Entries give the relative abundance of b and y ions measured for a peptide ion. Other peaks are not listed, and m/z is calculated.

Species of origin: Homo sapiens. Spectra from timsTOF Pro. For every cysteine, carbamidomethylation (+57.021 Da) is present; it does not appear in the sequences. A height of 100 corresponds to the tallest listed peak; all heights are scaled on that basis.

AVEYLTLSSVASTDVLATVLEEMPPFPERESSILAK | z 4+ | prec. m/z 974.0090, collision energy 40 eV
300.16 <25>[b3+] 463.22 <34>[b4+] 576.30 <17>[b5+] 677.35 <37>[b6+]
735.90 <16>[y13++] 790.43 <19>[b7+] 801.42 <15>[y14++] 865.94 <27>[y15++]
877.47 <13>[b8+] 930.46 <27>[y16++] 964.50 <17>[b9+] 987.01 <100>[y17++]
1087.06 <19>[y19++] 1129.62 <16>[y10+] 1134.60 <18>[b11+] 1179.12 <19>[y21++]
1336.70 <8>[y24++] 1415.73 <25>[y26++]

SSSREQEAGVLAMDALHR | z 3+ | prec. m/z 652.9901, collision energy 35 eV
312.18 <55>[y2+] 402.68 <83>[b7++] 407.21 <55>[y7++] 418.20 <38>[b4+]
463.75 <70>[y8++] 496.30 <71>[y4+] 572.78 <52>[b11++] 611.33 <44>[y5+]
675.31 <39>[b6+] 731.34 <46>[b14++] 742.37 <31>[y6+] 804.35 <41>[b7+]
813.40 <22>[y7+] 823.40 <26>[b16++] 875.39 <27>[b8+] 926.49 <67>[y8+]
932.41 <100>[b9+] 935.47 <26>[y17++] 1025.56 <25>[y9+] 1031.48 <39>[b10+]
1144.56 <18>[b11+] 1215.60 <28>[b12+]

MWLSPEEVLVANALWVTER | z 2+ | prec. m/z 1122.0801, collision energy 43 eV
405.21 <52>[y3+] 504.28 <75>[y4+] 518.24 <100>[b4+] 690.36 <46>[y5+]
803.44 <64>[y6+] 873.38 <54>[b7+] 874.48 <24>[y7+] 972.45 <38>[b8+]
988.52 <76>[y8+] 1059.56 <46>[y9+] 1085.53 <93>[b9+] 1158.63 <9>[y10+]
1184.60 <32>[b10+] 1271.71 <56>[y11+] 1369.68 <50>[b12+] 1370.78 <47>[y12+]

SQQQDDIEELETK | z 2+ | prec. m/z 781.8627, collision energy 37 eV
216.10 <89>[b2+] 248.16 <65>[y2+] 344.16 <58>[b3+] 377.20 <72>[y3+]
472.22 <100>[b4+] 490.29 <58>[y4+] 587.24 <55>[b5+] 619.33 <40>[y5+]
702.27 <35>[b6+] 748.37 <100>[y6+] 815.35 <53>[b7+] 861.46 <53>[y7+]
944.40 <26>[b8+] 976.48 <16>[y8+] 1073.44 <59>[b9+] 1091.51 <68>[y9+]
1219.57 <19>[y10+] 1347.63 <7>[y11+]

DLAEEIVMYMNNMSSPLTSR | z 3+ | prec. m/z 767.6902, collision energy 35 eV
287.17 <69>[y5++] 300.16 <39>[b3+] 429.20 <48>[b4+] 476.28 <63>[y4+]
496.75 <89>[y9++] 558.24 <85>[b5+] 573.34 <74>[y5+] 619.29 <64>[y11++]
660.37 <35>[y6+] 671.32 <38>[b6+] 700.82 <75>[y12++] 747.40 <100>[y7+]
766.34 <53>[y13++] 770.39 <92>[b7+] 878.44 <84>[y8+] 901.43 <65>[b8+]
992.48 <90>[y9+] 1064.50 <35>[b9+] 1106.53 <36>[y10+] 1237.57 <42>[y11+]
1309.58 <7>[b11+]

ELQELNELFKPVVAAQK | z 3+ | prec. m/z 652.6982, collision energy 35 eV
275.17 <72>[y2+] 346.21 <79>[y3+] 371.19 <47>[b3+] 417.25 <27>[y4+]
500.24 <24>[b4+] 516.31 <21>[y5+] 550.84 <52>[y10++] 613.32 <48>[b5+]
615.37 <43>[y11++] 615.38 <33>[y6+] 672.39 <59>[y12++] 712.44 <100>[y7+]
727.36 <10>[b6+] 728.93 <43>[y13++] 793.45 <78>[y14++] 840.53 <25>[y8+]
841.46 <16>[b15++] 856.40 <21>[b7+] 857.48 <88>[y15++] 987.60 <13>[y9+]
1100.68 <17>[y10+] 1229.73 <27>[y11+] 1456.85 <26>[y13+]

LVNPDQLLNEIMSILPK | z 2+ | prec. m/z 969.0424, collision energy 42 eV
213.16 <84>[b2+] 244.17 <95>[y2+] 327.20 <81>[b3+] 357.25 <61>[y3+]
424.26 <32>[b4+] 539.28 <27>[b5+] 557.37 <73>[y5+] 667.34 <66>[b6+]
688.41 <93>[y6+] 780.43 <45>[b7+] 801.49 <83>[y7+] 893.51 <41>[b8+]
930.53 <32>[y8+] 1007.55 <11>[b9+] 1044.58 <81>[y9+] 1136.59 <21>[b10+]
1157.66 <100>[y10+] 1249.68 <70>[b11+] 1270.74 <10>[y11+] 1380.72 <71>[b12+]
1610.88 <64>[y14+]

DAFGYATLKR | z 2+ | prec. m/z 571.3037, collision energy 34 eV
303.21 <51>[y2+] 334.14 <68>[b3+] 391.16 <25>[b4+] 517.35 <56>[y4+]
588.38 <43>[y5+] 751.45 <55>[y6+] 808.47 <100>[y7+] 955.54 <29>[y8+]

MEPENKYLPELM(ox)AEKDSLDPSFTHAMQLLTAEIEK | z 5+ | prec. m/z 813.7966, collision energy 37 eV
276.16 <55>[y2+] 389.24 <70>[y3+] 402.23 <65>[y7++] 518.28 <86>[y4+]
551.77 <78>[b9++] 589.32 <34>[y5+] 601.23 <39>[b5+] 690.37 <64>[y6+]
692.37 <72>[y12++] 729.32 <26>[b6+] 746.35 <32>[b12++] 803.45 <31>[y7+]
816.43 <100>[y14++] 892.39 <43>[b7+] 908.47 <58>[y16++] 916.53 <36>[y8+]
1005.47 <34>[b8+] 1022.52 <69>[y18++] 1044.59 <22>[y9+] 1123.55 <50>[y20++]
1125.52 <29>[b19++] 1175.63 <47>[y10+] 1187.60 <74>[y21++] 1217.56 <31>[b21++]
1383.73 <26>[y12+]

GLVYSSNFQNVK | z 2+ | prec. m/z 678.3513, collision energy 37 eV
270.18 <57>[b3+] 488.28 <45>[y4+] 635.35 <34>[y5+] 749.39 <33>[y6+]
836.43 <46>[y7+] 868.42 <26>[b8+] 923.46 <100>[y8+] 1086.52 <38>[y9+]

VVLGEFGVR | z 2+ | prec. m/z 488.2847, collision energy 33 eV
331.21 <47>[y3+] 478.28 <51>[y4+] 607.32 <12>[y5+] 664.34 <48>[y6+]
777.43 <100>[y7+] 876.49 <26>[y8+]

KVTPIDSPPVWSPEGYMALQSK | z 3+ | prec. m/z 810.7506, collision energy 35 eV
419.74 <65>[b8++] 468.26 <43>[b9++] 475.29 <40>[y4+] 517.80 <62>[b10++]
546.32 <57>[y5+] 562.28 <83>[y10++] 605.79 <54>[y11++] 610.84 <55>[b11++]
654.35 <62>[b12++] 654.38 <63>[b6+] 677.37 <22>[y6+] 698.83 <49>[y12++]
741.41 <40>[b7+] 838.47 <36>[b8+] 840.43 <100>[y7+] 845.42 <22>[y15++]
897.45 <56>[y8+] 1026.49 <25>[y9+] 1034.59 <41>[b10+] 1035.02 <55>[b19++]
1051.52 <44>[y19++] 1123.55 <27>[y10+] 1210.58 <29>[y11+] 1220.67 <20>[b11+]
1307.70 <21>[b12+] 1396.66 <38>[y12+]

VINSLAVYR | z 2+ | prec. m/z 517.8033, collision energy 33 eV
327.20 <61>[b3+] 338.18 <91>[y2+] 437.25 <100>[y3+] 508.29 <99>[y4+]
598.36 <57>[b6+] 621.37 <25>[y5+] 708.40 <91>[y6+] 822.45 <36>[y7+]